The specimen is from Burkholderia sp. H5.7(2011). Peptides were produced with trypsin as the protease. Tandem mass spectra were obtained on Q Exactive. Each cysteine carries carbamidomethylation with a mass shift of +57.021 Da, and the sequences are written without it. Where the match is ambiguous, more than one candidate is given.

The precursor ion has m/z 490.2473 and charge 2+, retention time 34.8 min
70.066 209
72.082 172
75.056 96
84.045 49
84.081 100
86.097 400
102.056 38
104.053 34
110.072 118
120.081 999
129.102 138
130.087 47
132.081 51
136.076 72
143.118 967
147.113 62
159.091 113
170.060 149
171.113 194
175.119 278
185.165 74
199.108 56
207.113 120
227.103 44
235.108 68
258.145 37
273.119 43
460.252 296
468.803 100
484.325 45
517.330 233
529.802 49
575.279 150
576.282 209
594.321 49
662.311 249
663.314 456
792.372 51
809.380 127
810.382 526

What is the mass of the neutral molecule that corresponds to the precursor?
Taking the proton mass 1.00728 off the m/z and then multiplying by 2 gives 978.480 Da.

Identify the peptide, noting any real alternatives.
GIFSDGIDR - 0.99

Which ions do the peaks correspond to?
175.119 → y1
460.252 → y4
575.279 → y5
662.311 → y6
809.380 → y7
171.113 → b2
273.119 → y2-NH3
143.118 → a2
207.113 → int. FS-CO
235.108 → int. FS
86.097 → immonium L/I
120.081 → immonium F

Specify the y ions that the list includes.
y1, y4, y5, y6 and y7.

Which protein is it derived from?
Curli production assembly protein CsgG (VL15_21590, A0A0J5WRC5, Burkholderia cepacia), residues 63 to 71 (not unique: other genes encoding it, 12).